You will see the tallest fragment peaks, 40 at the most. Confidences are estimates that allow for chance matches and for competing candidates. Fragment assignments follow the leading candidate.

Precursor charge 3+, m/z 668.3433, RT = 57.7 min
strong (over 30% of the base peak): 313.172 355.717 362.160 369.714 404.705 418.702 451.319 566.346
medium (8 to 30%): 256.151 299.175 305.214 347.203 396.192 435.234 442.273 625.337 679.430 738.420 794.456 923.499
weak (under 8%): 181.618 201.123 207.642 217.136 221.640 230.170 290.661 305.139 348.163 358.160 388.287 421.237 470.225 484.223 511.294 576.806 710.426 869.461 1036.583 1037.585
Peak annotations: y1 = 451.319, y2 = 566.346, y3 = 679.430, y4 = 794.456, y5 = 923.499, y6 = 1036.583, b1 = 442.273, b1^2 = 221.640, b2^2 = 305.139, b3^2 = 362.160, b4^2 = 418.702, b5^2 = 484.223, b2-H3PO4 = 511.294, b2-H3PO4^2 = 256.151, b3-H3PO4 = 625.337, b3-H3PO4^2 = 313.172, b4-H3PO4 = 738.420, b4-H3PO4^2 = 369.714, b5-H3PO4 = 869.461, b5-H3PO4^2 = 435.234, internal LED = 358.160, cleaved tag = 305.214, y6 isotope = 1037.585
Top hit: (tmtpro)-HS(ph)NLMLEDLDK(tmtpro)
Conf.: 99%
Mods: a TMTpro tag on the N-terminus, phosphorylation on S2 and a TMTpro tag on K11
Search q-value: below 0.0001
Protein: Protein 4.1 (EPB41, P11171)
Location: 663-673
Residues whose order the peaks leave open: none

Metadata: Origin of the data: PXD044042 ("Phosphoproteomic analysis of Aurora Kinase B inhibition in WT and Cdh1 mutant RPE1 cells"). Sampled organism(s): Homo sapiens. Conditions of this sample: strain: RPE1; material: cells; tmt mix: wild type and Cdh1 mutant, barasertib and untreated. enzyme=trypsin. Measured on Orbitrap Eclipse (HCD).